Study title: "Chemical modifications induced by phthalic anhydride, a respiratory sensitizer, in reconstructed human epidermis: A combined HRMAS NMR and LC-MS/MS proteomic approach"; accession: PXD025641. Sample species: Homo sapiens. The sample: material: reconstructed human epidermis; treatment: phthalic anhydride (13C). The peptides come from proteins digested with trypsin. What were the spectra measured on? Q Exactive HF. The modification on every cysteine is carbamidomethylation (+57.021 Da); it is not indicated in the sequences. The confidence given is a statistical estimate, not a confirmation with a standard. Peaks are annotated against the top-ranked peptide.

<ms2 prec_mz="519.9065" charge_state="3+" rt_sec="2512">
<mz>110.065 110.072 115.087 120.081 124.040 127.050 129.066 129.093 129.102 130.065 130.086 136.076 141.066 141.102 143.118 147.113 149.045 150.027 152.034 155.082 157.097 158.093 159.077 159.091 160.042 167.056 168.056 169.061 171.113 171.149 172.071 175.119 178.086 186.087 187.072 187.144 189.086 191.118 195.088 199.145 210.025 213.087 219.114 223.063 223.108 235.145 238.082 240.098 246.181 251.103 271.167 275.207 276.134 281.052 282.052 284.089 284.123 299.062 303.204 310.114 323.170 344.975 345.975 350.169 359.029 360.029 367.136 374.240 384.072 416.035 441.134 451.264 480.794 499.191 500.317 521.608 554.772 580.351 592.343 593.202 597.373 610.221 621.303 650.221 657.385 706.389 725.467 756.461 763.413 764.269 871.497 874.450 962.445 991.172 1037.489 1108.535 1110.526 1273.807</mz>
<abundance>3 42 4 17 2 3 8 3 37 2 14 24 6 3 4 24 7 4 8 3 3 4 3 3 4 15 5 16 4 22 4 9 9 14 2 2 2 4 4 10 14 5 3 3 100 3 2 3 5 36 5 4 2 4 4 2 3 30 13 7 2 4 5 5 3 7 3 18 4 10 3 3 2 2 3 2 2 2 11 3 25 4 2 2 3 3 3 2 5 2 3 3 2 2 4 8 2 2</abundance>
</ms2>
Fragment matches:
mz,ion
110.072,imm H
120.081,imm F
129.102,y1-H2O
130.086,y1-NH3
147.113,y1
158.093,a2
169.061,b2-NH3
186.087,b2
246.181,y2
276.134,int FAG
284.089,b3-NH3
303.204,y3
310.114,int DGH
367.136,int DGHG
374.240,y4
592.343,y6
650.221,b7-NH3
706.389,y7
763.413,y8
874.450,y9-NH3
Best match: GQDGHGDQGNAFAGVK 99%
Modified residues: none
Formula: C64H96N22O24
Mass error: +0.6 ppm
Matched intensity: 31%
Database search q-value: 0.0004
Protein match: Keratinocyte proline-rich protein (KPRP, Q5T749)
Residues: 556-571
Protein's organism: Homo sapiens
Precursor neutral mass: 1556.698 Da